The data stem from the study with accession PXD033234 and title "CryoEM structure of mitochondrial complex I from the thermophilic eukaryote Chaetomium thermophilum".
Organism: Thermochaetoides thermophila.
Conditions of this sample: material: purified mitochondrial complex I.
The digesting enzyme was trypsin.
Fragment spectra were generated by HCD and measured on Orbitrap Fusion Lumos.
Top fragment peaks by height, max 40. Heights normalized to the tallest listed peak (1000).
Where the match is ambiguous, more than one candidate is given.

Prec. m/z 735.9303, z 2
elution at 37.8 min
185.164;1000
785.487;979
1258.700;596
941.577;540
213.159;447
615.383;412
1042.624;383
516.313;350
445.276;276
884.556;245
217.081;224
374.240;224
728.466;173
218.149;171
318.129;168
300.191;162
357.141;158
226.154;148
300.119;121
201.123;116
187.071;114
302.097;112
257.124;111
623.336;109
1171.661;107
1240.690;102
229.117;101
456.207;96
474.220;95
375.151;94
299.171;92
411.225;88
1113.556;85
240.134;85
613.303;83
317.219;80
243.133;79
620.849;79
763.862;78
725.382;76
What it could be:
* LVSETGVGIVAAGVAK [99%]
Modifications: none | Formula: C65H115N17O21 | Cleavages seen: 13 of 15 | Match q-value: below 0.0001 | Protein match: Glutamate synthase [NADH] (CTHT_0008270, G0S005) | Location: 1086-1101 | Observed mass: 1469.846 Da
Ion assignments:
185.164  a2
785.487  y9
1258.700  y14
941.577  y11
213.159  b2
615.383  y7
1042.624  y12
516.313  y6
445.276  y5
884.556  y10
217.081  internal-SE
374.240  y4
728.466  y8
218.149  y2
318.129  internal-SET
300.191  b3
300.119  internal-SET-H2O
201.123  y2-NH3
1171.661  y13
1240.690  y14-H2O
375.151  internal-SETG
299.171  internal-VAAG
411.225  b4-H2O
317.219  y3
620.849  y14-H2O++
725.382  b8-H2O